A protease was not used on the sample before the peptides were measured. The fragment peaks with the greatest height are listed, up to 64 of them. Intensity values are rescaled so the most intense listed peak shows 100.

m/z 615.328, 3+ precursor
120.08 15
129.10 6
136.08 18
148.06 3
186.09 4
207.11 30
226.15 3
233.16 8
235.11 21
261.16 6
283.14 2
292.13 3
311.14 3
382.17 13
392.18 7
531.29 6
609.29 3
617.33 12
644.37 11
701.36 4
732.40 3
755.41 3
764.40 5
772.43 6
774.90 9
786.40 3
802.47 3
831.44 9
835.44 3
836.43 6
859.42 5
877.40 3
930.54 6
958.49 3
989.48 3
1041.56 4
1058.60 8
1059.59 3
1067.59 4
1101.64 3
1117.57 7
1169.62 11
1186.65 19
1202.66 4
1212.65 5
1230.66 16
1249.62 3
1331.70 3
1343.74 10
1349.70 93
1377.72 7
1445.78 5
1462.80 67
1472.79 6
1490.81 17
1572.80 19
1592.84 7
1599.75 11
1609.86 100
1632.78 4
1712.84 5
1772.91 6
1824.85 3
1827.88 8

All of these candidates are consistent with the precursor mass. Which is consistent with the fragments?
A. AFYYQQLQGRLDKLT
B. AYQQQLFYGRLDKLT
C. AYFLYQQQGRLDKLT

Which one? C, AYFLYQQQGRLDKLT. Ion types: b and y; matched: 5 for A, 4 for B and 9 for C.

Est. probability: 99%
Ions assigned: y7 (802.47), y8 (930.54), y9 (1058.60), y10 (1186.65), y11 (1349.70), y12 (1462.80), y13 (1609.86), b2 (235.11), b3 (382.17), y9-NH3 (1041.56), y10-NH3 (1169.62), y11-H2O (1331.70), y12-NH3 (1445.78), y13-NH3 (1592.84), a2 (207.11), internal QG (186.09), internal FL-CO (233.16), internal FL (261.16), internal YF-CO (283.14), internal YQ (292.13), internal YF (311.14), Imm-F (120.08), Imm-Y (136.08)
Further peaks fit a co-eluting peptide: NPSGKTEYMAFPKPFE (3+, m/z 614.96): y1 (148.06), y3 (392.18), y5 (617.33), y6 (764.40), y7 (835.44), b8 (877.40)